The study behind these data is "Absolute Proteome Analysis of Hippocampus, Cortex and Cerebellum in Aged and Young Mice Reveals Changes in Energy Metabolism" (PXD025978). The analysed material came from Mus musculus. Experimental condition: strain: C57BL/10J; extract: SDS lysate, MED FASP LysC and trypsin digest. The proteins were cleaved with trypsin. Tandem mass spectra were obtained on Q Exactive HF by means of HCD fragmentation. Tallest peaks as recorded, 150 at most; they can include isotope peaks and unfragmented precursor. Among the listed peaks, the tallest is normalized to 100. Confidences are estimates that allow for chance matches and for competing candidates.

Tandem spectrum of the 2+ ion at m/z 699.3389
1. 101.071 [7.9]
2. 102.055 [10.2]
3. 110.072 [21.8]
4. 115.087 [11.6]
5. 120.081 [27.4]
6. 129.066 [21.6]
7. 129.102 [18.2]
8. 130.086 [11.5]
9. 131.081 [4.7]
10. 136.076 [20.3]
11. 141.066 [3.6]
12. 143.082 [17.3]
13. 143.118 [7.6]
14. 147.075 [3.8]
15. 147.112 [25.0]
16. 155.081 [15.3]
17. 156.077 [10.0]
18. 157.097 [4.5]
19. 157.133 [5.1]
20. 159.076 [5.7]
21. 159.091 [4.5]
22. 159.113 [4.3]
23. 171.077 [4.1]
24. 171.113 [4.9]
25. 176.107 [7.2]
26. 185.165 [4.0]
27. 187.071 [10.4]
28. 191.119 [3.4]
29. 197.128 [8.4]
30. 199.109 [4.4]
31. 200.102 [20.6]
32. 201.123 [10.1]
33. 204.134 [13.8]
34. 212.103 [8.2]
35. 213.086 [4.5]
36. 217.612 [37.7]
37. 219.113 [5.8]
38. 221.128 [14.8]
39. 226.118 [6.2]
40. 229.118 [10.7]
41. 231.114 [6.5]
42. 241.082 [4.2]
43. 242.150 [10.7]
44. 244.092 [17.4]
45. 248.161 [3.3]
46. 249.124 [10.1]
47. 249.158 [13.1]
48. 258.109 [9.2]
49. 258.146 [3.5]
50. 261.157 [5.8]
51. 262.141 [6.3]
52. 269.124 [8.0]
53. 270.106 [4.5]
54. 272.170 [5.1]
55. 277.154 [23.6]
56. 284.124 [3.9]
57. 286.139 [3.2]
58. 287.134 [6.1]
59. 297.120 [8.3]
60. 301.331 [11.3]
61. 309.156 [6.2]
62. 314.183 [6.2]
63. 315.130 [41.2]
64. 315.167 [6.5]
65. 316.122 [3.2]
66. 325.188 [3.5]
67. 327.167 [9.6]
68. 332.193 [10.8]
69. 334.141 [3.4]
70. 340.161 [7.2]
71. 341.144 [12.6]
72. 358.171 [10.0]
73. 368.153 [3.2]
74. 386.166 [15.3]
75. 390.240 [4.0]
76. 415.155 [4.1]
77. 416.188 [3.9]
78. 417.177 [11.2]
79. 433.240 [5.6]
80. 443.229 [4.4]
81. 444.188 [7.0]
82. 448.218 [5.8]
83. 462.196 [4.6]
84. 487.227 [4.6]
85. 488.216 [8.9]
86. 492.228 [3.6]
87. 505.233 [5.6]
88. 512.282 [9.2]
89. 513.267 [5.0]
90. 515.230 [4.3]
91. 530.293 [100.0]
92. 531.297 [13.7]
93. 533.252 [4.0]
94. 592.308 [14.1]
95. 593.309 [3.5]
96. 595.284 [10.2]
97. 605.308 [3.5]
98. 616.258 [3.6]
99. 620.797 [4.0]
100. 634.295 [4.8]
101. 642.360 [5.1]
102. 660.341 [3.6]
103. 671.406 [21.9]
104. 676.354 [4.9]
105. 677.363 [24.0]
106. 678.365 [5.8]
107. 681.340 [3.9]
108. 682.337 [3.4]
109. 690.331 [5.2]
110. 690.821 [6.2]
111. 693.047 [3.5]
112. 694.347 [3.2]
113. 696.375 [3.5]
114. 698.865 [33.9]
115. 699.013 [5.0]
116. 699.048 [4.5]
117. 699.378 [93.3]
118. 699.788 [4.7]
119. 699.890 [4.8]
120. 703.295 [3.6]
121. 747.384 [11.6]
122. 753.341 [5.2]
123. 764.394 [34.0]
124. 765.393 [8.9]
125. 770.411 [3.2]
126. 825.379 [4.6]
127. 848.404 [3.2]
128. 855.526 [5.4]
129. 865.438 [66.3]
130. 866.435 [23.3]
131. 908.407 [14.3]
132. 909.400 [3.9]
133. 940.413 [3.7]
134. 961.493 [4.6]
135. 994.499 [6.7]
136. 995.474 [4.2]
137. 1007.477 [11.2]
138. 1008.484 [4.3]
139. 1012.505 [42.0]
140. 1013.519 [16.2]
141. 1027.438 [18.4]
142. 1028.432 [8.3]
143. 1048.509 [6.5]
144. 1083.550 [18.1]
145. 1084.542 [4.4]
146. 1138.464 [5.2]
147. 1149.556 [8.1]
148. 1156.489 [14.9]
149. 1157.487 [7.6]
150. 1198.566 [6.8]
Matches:
- AGADAFTSFPTQGK - firm, 99%
PTMs: none
Formula: C62H92N16O21
Precursor mass error: +0.7 ppm
Intensity explained: 47%
Backbone bonds with an ion: 12 of 13
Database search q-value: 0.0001
Protein: Transmembrane protein 132B (Tmem132b, F7BAB2)
Organism: Mus musculus
Assigned peaks: 101.071 -> a2+ | 120.081 -> imm. F | 129.066 -> b2+ | 129.102 -> y1-H2O+ | 130.086 -> y1-NH3+ | 147.112 -> y1+ | 159.076 -> internal-AD-CO | 171.113 -> internal-PT-CO | 187.071 -> internal-AD | 191.119 -> internal-AF-CO | 199.109 -> internal-PT | 200.102 -> b3+ | 204.134 -> y2+ | 219.113 -> internal-AF | 221.128 -> internal-FT-CO | 231.114 -> internal-FT-H2O | 244.092 -> internal-GAD | 249.124 -> internal-FT | 258.109 -> internal-ADA | 287.134 -> a4+ | 297.120 -> b4-H2O+ | 309.156 -> internal-PTQ-H2O | 314.183 -> y3-H2O+ | 315.130 -> b4+ | 315.167 -> y3-NH3+ | 327.167 -> internal-PTQ | 332.193 -> y3+ | 334.141 -> internal-DAF | 358.171 -> a5+ | 368.153 -> b5-H2O+ | 386.166 -> b5+ | 433.240 -> y4+ | 512.282 -> y5-H2O+ | 513.267 -> y5-NH3+ | 515.230 -> b6-H2O+ | 530.293 -> y5+ | 531.297 -> y5+ iso1 | 660.341 -> y6-NH3+ | 677.363 -> y6+ | 678.365 -> y6+ iso1 | 690.331 -> precursor-H2O++ | 690.821 -> precursor-NH3++ | 764.394 -> y7+ | 765.393 -> y7+ iso1 | 865.438 -> y8+ | 866.435 -> y8+ iso1 | 994.499 -> y9-H2O+ | 995.474 -> y9-NH3+ | 1012.505 -> y9+ | 1083.550 -> y10+ | 1198.566 -> y11+
Likely also present: AAVESDTEFWDK, 2+, precursor 699.32. Ions: 143.082 -> b2+ | 242.150 -> b3+ | 262.141 -> y2+ | 448.218 -> y3+ | 595.284 -> y4+ | 825.379 -> y6+ | 1027.438 -> y8+